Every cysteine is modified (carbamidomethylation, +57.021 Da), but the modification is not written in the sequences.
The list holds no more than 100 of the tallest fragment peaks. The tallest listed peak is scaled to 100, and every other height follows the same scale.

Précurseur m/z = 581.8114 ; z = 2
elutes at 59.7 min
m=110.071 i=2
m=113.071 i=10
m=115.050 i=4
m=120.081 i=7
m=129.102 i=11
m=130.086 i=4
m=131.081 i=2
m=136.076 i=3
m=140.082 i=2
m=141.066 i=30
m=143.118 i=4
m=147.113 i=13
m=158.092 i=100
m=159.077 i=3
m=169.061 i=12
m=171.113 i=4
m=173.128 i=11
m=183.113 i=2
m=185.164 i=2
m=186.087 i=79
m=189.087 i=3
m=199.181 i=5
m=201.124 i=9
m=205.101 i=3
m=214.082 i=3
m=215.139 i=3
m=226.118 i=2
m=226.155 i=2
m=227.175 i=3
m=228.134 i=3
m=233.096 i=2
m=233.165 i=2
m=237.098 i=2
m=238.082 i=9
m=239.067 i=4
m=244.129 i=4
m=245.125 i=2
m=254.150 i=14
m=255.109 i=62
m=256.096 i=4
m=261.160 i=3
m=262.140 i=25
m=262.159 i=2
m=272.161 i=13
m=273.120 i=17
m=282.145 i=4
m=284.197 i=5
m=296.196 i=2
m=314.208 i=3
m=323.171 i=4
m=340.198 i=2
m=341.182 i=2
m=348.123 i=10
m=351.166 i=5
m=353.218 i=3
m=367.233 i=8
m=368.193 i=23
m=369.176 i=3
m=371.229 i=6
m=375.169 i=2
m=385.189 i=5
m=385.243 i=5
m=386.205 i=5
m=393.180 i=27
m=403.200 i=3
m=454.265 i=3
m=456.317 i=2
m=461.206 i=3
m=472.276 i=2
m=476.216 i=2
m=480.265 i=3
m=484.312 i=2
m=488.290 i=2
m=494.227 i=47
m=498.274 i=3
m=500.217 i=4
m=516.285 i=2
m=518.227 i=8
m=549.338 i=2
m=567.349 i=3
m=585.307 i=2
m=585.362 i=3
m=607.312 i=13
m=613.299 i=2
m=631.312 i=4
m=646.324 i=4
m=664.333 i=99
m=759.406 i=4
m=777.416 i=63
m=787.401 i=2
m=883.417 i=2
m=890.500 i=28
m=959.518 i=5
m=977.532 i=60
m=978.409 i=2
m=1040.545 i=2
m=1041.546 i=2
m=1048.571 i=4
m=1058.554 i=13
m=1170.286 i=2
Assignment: NASLIGLTMDK - high
PTMs: none
Chemical formula: C49H87N13O17S
Calculated monoisotopic mass: 1161.6064 Da
Mass error: +1.6 ppm
Share of listed intensity explained: 84%
Bond coverage: 10 of 10
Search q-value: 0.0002
Measured neutral mass: 1161.608 Da
Specificity: one end was not made by the enzyme
Residues whose order the peaks leave open: none
Fragment annotation:
129.102  y1-H2O
130.086  y1-NH3
131.081  AS-CO internal
141.066  AS-H2O internal
143.118  IG-CO internal
147.113  y1
158.092  a2
159.077  AS internal
169.061  b2-NH3
171.113  IG internal
173.128  SL-CO internal
183.113  SL-H2O internal
186.087  b2
199.181  LI-CO internal
201.124  SL internal
205.101  TM-CO internal
215.139  LT internal
227.175  LI internal
233.096  TM internal
244.129  y2-H2O
245.125  a3
254.150  ASL-H2O internal
255.109  b3-H2O
256.096  b3-NH3
262.140  y2
272.161  ASL internal
273.120  b3
284.197  LIG internal
296.196  SLI-H2O internal
314.208  SLI internal
348.123  TMD internal
368.193  b4-H2O
369.176  b4-NH3
371.229  SLIG internal
375.169  y3-H2O
385.243  ASLI internal
386.205  b4
393.180  y3
403.200  GLTM internal
461.206  LTMD internal
476.216  y4-H2O
480.265  y9-H2O^2
494.227  y4
607.312  y5
646.324  y6-H2O
664.333  y6
759.406  y7-H2O
777.416  y7
890.500  y8
959.518  y9-H2O
977.532  y9
1048.571  y10

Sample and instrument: The peptides result from digestion with trypsin. Fragmentation was carried out by HCD, with Orbitrap Exploris 480 as the instrument.